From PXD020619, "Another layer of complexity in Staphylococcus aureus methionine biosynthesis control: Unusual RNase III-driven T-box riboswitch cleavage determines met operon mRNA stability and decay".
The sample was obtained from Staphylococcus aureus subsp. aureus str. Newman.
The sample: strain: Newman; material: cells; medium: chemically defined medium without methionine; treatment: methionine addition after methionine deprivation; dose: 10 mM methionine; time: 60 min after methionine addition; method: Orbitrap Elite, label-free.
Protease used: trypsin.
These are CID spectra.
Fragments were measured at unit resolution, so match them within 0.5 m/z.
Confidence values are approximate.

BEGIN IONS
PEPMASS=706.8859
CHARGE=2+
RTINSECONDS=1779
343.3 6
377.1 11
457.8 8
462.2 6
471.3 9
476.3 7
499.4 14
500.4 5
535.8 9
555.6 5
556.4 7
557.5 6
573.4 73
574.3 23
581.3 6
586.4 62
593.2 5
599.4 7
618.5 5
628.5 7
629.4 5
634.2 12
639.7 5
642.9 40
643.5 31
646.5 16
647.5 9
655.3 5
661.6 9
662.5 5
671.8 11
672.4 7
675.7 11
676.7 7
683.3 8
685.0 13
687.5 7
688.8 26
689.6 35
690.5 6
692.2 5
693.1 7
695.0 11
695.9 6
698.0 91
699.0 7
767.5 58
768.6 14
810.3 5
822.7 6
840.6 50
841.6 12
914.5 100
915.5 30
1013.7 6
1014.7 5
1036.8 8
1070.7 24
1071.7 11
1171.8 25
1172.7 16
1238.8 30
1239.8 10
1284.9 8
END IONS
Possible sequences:
* KLTGVFGHPVSDR, 0.99
Molecular formula: C63H101N19O18
Matched intensity: 74%
Residues whose order the peaks leave open: G7-H8, S11-D12
Interpreted peaks:
377.1 → y3+
476.3 → y4+
573.4 → y5+
767.5 → y7+
914.5 → y8+
457.8 → y8++
1013.7 → y9+
1070.7 → y10+
535.8 → y10++
1171.8 → y11+
586.4 → y11++
1284.9 → y12+
642.9 → y12++
343.3 → b3+
499.4 → b5+
646.5 → b6+
840.6 → b8+
1036.8 → b10+
1238.8 → b12+
556.4 → y5-NH3+
634.2 → y12-H2O++
628.5 → b6-H2O+
822.7 → b8-H2O+
471.3 → a5+
618.5 → a6+
698.0 → precursor-H2O++
500.4 → b5+ M+1
574.3 → y5+ M+1
768.6 → y7+ M+1
841.6 → b8+ M+1
915.5 → y8+ M+1
1071.7 → y10+ M+1
1172.7 → y11+ M+1
1239.8 → b12+ M+1